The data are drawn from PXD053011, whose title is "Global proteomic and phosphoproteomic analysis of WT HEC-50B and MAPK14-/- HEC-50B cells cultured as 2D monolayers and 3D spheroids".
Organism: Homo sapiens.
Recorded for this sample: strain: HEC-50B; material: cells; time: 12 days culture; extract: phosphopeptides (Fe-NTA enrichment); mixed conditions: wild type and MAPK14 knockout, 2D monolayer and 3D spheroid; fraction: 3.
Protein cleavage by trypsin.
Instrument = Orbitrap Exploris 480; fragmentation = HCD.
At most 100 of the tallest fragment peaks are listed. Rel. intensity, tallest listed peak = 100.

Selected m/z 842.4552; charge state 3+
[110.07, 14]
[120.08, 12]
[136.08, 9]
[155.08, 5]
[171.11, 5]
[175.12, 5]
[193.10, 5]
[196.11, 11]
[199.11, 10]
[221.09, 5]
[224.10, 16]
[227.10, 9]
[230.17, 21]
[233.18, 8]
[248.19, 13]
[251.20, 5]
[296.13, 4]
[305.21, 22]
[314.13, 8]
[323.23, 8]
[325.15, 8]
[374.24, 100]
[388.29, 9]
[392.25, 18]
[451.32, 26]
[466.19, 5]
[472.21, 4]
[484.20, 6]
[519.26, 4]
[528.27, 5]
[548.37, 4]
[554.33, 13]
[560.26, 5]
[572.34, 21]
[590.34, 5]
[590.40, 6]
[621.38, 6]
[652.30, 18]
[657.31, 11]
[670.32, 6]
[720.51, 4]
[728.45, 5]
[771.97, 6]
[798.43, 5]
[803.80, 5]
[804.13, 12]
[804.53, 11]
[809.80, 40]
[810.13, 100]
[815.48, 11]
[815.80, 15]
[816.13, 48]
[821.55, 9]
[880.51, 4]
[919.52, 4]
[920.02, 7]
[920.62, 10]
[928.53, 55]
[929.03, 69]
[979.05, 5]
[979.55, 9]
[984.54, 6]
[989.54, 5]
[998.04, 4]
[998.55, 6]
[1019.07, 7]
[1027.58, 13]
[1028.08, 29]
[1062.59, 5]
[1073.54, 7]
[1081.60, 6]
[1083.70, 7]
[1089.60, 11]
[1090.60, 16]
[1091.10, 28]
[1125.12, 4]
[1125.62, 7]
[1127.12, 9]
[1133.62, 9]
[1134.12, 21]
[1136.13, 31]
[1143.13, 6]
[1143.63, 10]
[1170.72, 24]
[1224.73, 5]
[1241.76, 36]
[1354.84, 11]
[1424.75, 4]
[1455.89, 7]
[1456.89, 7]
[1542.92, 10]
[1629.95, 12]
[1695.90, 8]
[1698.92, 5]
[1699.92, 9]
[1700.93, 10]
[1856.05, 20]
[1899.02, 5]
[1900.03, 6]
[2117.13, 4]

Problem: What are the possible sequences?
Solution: {"(tmtpro)-S(ph)PTPESSTIASYVTLRK(tmtpro)": "high"}

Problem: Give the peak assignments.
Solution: 451.32 -> y1; 720.51 -> y3; 821.55 -> y4; 920.62 -> y5; 1083.70 -> y6; 1170.72 -> y7; 1241.76 -> y8; 621.38 -> y8^2; 1354.84 -> y9; 1455.89 -> y10; 728.45 -> y10^2; 1542.92 -> y11; 771.97 -> y11^2; 1629.95 -> y12; 815.48 -> y12^2; 1856.05 -> y14; 928.53 -> y14^2; 979.05 -> y15^2; 1027.58 -> y16^2; 472.21 -> b1; 670.32 -> b3; 590.40 -> y2-NH3; 804.53 -> y4-NH3; 1224.73 -> y8-NH3; 919.52 -> y14-H2O^2; 1019.07 -> y16-NH3^2; 572.34 -> b3-H3PO4; 652.30 -> b3-H2O; 798.43 -> b5-H3PO4; 1073.54 -> b8-H3PO4; 809.80 -> prec-H3PO4^3; 296.13 -> internal PES-H2O; 314.13 -> internal PES; 136.08 -> immonium Y; 305.21 -> whole tag; 810.13 -> prec-H3PO4^3 iso1; 920.02 -> y14-H2O^2 iso1; 929.03 -> y14^2 iso1; 979.55 -> y15^2 iso1; 1028.08 -> y16^2 iso1; 1456.89 -> y10 iso1

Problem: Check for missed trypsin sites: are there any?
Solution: Yes: after R16 (1 in all).

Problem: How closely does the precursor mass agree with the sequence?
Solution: The calculated m/z is 842.4551, so the error is +0.1 ppm.

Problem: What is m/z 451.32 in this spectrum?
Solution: m/z: 451.32 | Ion: y1 | Description: the last residue (K), charge 1+